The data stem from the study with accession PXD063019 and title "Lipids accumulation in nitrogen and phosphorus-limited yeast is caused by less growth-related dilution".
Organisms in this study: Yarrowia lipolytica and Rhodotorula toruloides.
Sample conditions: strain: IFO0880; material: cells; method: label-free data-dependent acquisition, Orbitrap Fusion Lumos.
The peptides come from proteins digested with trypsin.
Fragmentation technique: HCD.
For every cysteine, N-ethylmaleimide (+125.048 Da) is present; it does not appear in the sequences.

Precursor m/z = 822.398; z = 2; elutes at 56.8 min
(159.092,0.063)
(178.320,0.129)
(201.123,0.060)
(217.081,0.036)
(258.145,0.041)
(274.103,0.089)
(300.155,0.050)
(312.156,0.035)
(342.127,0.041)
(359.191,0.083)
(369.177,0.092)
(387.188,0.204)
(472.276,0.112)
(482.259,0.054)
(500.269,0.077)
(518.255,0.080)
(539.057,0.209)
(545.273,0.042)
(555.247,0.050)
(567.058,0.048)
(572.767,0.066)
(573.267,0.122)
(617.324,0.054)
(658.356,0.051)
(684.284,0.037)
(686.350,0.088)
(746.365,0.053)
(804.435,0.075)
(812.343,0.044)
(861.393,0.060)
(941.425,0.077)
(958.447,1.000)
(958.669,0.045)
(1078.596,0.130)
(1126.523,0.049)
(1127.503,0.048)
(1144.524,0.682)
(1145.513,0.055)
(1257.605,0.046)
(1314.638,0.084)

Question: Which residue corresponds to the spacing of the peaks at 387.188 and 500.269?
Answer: Peak-to-peak difference 113.081; matches leucine or isoleucine (L/I), residue mass 113.084.

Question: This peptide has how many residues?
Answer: Its length is 14 residues.

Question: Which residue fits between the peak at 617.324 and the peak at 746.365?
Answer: Measured gap 129.041 versus residue mass 129.043: a match to glutamate (E).

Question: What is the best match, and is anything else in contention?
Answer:
#1 ISEGIWPDEVNEQK (99%)

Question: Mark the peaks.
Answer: immonium W = 159.092, b2 = 201.123, SE internal = 217.081, y2-NH3 = 258.145, SEG internal = 274.103, EGI internal = 300.155, b3-H2O = 312.156, PDE internal = 342.127, a4 = 359.191, b4-H2O = 369.177, b4 = 387.188, a5 = 472.276, b5-H2O = 482.259, b5 = 500.269, y4 = 518.255, y9++ = 572.767, y5 = 617.324, a6 = 658.356, PDEVNE internal = 684.284, b6 = 686.350, y6 = 746.365, y7 = 861.393, y8-NH3 = 941.425, y8 = 958.447, y9-NH3 = 1127.503, y9 = 1144.524, y10 = 1257.605, y11 = 1314.638

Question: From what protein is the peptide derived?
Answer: Dolichyl-diphosphooligosaccharide--protein glycosyltransferase subunit STT3 (Rt10032_c03g1559, A0A511KB34, Rhodotorula toruloides), residues 666 to 679; it is shared, with other genes numbering 2.